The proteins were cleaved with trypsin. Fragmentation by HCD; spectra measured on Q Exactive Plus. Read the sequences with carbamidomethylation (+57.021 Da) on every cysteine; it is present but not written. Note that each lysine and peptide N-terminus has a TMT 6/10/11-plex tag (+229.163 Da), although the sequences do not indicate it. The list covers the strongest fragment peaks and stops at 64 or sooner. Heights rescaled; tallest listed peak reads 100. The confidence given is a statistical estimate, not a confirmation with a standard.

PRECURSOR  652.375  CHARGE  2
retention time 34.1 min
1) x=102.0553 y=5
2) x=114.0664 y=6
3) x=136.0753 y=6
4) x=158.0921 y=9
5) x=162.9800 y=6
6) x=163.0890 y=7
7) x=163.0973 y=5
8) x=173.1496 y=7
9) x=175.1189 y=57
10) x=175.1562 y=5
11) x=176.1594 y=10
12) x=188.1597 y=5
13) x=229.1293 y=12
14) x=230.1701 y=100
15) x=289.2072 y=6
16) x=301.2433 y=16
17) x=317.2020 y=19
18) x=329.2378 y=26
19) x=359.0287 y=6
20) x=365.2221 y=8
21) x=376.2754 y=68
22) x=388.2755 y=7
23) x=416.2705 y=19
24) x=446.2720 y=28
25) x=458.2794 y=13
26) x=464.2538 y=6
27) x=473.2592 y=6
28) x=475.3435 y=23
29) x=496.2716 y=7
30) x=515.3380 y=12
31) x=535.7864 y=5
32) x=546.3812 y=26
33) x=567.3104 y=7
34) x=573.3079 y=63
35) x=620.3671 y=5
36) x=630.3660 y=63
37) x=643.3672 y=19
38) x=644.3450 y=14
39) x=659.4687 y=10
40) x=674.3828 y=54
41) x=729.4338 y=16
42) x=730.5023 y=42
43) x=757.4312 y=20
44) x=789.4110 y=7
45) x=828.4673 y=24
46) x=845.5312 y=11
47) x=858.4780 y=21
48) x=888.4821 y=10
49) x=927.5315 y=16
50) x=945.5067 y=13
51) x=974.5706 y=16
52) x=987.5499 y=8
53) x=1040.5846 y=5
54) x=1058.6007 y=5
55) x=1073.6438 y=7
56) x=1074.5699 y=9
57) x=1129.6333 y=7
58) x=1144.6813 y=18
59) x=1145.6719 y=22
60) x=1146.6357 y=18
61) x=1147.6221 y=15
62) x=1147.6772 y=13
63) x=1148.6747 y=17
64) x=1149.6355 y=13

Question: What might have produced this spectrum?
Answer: SVVDVESLAR (confidence 0.99)

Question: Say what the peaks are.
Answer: 102.0553 -> imm(E); 158.0921 -> y_1-17; 175.1189 -> y_1; 229.1293 -> y_2-17; 230.1701 -> cleaved tag; 289.2072 -> a_1; 317.2020 -> b_1; 388.2755 -> a_2; 416.2705 -> b_2; 446.2720 -> y_4; 515.3380 -> b_3; 630.3660 -> b_4; 643.3672 -> precursor-18(2+); 674.3828 -> y_6; 729.4338 -> b_5; 789.4110 -> y_7; 858.4780 -> b_6; 888.4821 -> y_8; 945.5067 -> b_7; 987.5499 -> y_9; 1040.5846 -> b_8-18; 1058.6007 -> b_8; 1129.6333 -> b_9
Probably co-isolated: VEDALAVK [z=2] - 376.2754 -> y_1; 458.2794 -> b_2; 475.3435 -> y_2; 546.3812 -> y_3; 573.3079 -> b_3; 644.3450 -> b_4; 659.4687 -> y_4; 730.5023 -> y_5; 757.4312 -> b_5; 828.4673 -> b_6; 845.5312 -> y_6; 927.5315 -> b_7; 974.5706 -> y_7